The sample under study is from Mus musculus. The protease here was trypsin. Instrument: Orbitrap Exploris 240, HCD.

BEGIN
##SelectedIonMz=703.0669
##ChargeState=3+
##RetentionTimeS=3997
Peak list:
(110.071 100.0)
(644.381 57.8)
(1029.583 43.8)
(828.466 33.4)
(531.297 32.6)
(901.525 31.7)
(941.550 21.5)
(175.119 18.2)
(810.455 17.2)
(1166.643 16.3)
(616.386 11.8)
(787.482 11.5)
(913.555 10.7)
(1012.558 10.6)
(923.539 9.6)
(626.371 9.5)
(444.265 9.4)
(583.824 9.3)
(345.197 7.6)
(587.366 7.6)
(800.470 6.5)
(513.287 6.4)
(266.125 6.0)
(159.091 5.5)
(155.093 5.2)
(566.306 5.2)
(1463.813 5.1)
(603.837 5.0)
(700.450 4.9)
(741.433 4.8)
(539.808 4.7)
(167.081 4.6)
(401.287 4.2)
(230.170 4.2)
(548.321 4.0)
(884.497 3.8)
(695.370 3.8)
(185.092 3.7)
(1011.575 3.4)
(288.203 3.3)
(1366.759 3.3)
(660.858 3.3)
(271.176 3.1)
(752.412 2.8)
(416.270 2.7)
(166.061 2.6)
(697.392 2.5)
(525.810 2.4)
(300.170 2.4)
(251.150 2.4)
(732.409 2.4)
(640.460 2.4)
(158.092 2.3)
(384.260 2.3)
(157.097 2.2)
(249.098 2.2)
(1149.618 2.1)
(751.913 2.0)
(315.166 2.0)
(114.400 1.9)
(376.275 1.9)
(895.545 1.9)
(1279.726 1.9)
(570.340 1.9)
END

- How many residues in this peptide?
  It has 16 residues.

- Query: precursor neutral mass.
  Taking the proton mass 1.00728 off the m/z and then multiplying by 3 gives 2106.179 Da.

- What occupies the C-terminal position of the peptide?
  R, arginine.

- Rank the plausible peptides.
  (tmt)-DVSLPSLHQNSLWLLR [very high]

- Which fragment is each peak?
  y1 175.119
y2 288.203
y3 401.287
y4 587.366
y5 700.450
y6 787.482
y7 901.525
y8 1029.583
y9 1166.643
y9^2 583.824
y10 1279.726
y11 1366.759
y12 1463.813
y12^2 732.409
b1 345.197
b2 444.265
b3 531.297
b4 644.381
b5 741.433
b6 828.466
b7 941.550
b8^2 539.808
b9^2 603.837
b10^2 660.858
y1-NH3 158.092
y2-NH3 271.176
y3-NH3 384.260
y4-NH3 570.340
y7-NH3 884.497
y8-H2O 1011.575
y8-NH3 1012.558
y9-NH3 1149.618
b3-H2O 513.287
b4-H2O 626.371
b6-H2O 810.455
b7-H2O 923.539
b11-H2O^2 695.370
b12-H2O^2 751.913
a2 416.270
a4 616.386
a6 800.470
a7 913.555
precursor-NH3^3 697.392
int PS-CO 157.097
int PS-H2O 167.081
int PS 185.092
int LH 251.150
int HQ 266.125
int LW 300.170
int NSL 315.166
imm. H 110.071
imm. W 159.091
intact tag 230.170
b12-H2O^2 isotope 752.412

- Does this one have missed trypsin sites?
  No.

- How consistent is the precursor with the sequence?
  The m/z calculates to 703.0669, so the error is 0.0 ppm.